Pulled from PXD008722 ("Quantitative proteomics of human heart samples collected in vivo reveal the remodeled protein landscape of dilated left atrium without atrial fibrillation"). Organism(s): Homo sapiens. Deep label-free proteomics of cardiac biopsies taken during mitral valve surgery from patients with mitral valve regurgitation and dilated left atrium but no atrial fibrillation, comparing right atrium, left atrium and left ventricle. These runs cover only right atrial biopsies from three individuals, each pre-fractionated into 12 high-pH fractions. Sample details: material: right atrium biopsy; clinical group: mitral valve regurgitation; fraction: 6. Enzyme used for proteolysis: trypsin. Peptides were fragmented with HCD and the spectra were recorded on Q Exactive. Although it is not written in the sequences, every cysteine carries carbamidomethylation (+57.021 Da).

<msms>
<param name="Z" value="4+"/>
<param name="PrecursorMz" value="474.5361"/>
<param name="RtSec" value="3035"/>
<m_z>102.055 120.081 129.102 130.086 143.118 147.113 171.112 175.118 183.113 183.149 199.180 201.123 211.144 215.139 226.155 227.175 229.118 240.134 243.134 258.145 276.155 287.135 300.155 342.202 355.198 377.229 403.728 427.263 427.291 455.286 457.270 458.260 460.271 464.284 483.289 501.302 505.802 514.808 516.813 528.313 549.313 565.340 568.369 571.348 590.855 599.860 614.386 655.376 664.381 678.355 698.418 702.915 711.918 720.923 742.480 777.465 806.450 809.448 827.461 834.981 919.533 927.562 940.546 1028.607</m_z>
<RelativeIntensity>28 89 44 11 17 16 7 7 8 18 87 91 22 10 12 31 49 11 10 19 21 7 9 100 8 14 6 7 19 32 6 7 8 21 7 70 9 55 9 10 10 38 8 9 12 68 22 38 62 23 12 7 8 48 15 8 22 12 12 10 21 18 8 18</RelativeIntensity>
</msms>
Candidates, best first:
1) LLDLLEGLTGQKLPKEK (99%)
Mods: none
Molecular formula: C86H151N21O26
Precursor mass error: +0.7 ppm
Cleavages seen: 13 of 16
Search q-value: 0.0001
Protein's organism: Homo sapiens
Neutral mass: 1894.115 Da
Order not shown by the fragments: G10-Q11, P14-K15
Fragment assignments: 342.202 is b3 | 201.123 is LD-CO internal | 199.180 is a2 | 501.302 is y4 | 599.860 is y11^2 | 664.381 is y12^2 | 514.808 is y9^2 | 229.118 is LD internal | 720.923 is y13^2 | 129.102 is y1-H2O | 655.376 is y12-H2O^2 | 455.286 is b4 | 227.175 is b2 | 102.055 is imm E | 614.386 is y5 | 211.144 is LP internal | 464.284 is y8^2 | 276.155 is y2 | 427.291 is a4 | 258.145 is y2-H2O | 183.149 is LP-CO internal | 927.562 is y8 | 1028.607 is y9 | 143.118 is GL-CO internal | 147.113 is y1 | 742.480 is y6 | 590.855 is y11-H2O^2 | 226.155 is PK internal | 130.086 is y1-NH3 | 215.139 is LT internal | 243.134 is LE internal | 834.981 is y15^2 | 571.348 is y10^2 | 505.802 is y9-H2O^2 | 300.155 is LEG internal | 777.465 is y14^2 | 355.198 is PKE internal | 568.369 is b5 | 711.918 is y13-H2O^2 | 483.289 is y4-H2O | 171.112 is GL internal | 287.135 is TGQ internal | 427.263 is y7-NH3^2